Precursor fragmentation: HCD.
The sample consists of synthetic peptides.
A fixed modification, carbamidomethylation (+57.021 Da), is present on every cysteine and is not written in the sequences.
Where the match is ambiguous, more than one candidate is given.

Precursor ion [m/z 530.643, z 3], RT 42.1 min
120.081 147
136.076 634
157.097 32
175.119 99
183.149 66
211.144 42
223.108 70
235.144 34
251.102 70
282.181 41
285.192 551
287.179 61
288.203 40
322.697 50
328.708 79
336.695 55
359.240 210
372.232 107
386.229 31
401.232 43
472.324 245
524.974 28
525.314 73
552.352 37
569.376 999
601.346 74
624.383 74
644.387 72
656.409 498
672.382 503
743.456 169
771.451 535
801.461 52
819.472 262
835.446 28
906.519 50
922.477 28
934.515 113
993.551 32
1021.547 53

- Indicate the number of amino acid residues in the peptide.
  A total of 14 residues.

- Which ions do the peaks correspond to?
  175.119: y1 +R
288.203: y2 +L
359.240: y3 +A
472.324: y4 +L
569.376: y5 +P
285.192: y5++
656.409: y6 +S
328.708: y6++
819.472: y7 +Y
401.232: b3 +FPR
601.346: b5 +TV
672.382: b6 +A
336.695: b6++
771.451: b7 +V
386.229: b7++
934.515: b8 +Y
1021.547: b9 +S
552.352: y5-NH3
801.461: y7-H2O
644.387: a6
743.456: a7
906.519: a8
993.551: a9
183.149: int(PL-CO)
211.144: int(PL)
223.108: int(YS-CO)
251.102: int(YS)
282.181: int(PLA)
525.314: int(PRTVA)
624.383: int(PRTVAV)
120.081: imm. F
136.076: imm. Y

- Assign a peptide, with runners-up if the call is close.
  FPRTVAVYSPLALR [very strong]